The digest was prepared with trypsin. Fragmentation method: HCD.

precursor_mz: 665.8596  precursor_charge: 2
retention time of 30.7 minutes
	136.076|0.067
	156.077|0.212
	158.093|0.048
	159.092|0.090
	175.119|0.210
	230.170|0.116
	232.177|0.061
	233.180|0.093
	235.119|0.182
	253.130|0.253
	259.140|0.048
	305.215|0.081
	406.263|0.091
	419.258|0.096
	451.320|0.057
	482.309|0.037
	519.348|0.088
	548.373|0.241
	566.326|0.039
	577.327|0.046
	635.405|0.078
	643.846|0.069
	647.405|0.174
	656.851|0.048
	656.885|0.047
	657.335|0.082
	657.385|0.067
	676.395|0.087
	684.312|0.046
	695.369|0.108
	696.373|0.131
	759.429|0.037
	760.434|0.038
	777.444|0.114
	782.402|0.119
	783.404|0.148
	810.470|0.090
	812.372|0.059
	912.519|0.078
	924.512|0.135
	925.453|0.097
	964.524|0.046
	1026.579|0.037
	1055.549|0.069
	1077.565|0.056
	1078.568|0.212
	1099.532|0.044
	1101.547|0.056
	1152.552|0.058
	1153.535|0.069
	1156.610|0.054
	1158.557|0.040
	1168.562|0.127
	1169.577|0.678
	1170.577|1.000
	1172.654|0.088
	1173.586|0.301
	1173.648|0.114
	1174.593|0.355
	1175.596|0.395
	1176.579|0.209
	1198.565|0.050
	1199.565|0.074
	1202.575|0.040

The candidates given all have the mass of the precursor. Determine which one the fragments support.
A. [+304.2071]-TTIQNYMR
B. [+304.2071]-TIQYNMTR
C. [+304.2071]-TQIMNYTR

Option: B; peptide: [+304.2071]-TIQYNMTR.

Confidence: 99%
Annotated peaks: 175.119 is y1; 647.405 is b3; 924.512 is b5; 925.453 is y7; 406.263 is b1; 810.470 is b4; 519.348 is b2; 305.215 is intact tag; 1055.549 is b6; 136.076 is imm(Y); 812.372 is y6; 1156.610 is b7; 158.093 is y1-NH3; 656.851 is precursor-H2O^2; 259.140 is y2-NH3; 684.312 is y5